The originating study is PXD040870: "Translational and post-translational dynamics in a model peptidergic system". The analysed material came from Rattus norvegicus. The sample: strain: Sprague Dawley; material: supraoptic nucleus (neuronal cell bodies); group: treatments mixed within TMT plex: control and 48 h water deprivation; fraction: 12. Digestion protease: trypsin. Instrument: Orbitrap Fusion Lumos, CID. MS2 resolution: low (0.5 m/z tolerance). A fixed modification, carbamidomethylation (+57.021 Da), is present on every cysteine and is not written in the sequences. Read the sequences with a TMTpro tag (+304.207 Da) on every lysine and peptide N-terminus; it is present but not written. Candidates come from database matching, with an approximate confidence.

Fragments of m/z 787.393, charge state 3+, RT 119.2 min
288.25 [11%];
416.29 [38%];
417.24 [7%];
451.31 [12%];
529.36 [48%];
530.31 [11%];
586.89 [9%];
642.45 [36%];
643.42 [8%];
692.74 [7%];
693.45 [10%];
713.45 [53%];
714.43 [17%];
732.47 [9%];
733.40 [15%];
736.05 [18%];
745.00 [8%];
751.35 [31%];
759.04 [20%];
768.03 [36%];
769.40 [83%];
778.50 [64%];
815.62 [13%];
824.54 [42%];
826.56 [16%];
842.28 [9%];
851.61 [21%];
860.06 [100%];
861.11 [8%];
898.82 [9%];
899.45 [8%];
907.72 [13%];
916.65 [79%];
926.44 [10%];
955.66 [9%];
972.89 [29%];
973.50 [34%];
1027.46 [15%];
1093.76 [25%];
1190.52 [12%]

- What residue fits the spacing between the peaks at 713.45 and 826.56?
  Gap of 113.11 observed, consistent with residue mass 113.08 for leucine or isoleucine (L/I).

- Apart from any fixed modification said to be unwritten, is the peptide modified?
  No reportable modification.

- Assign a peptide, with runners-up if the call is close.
  1. EFDDDTYDNDIALLQLR [99%]

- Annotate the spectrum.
  y2 288.25 | y3 416.29 | y3 isotope 417.24 | y4 529.36 | y4 isotope 530.31 | y5 642.45 | y5 isotope 643.42 | y6 713.45 | y6 isotope 714.43 | b10-H2O++ 759.04 | b10++ 768.03 | b11-H2O++ 815.62 | b11++ 824.54 | y7 826.56 | b12++ 860.06 | b13++ 916.65 | b5 926.44 | b14++ 972.89 | b6 1027.46 | b16++ 1093.76 | b7 1190.52

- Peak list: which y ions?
  y2, y3, y4, y5, y6 and y7.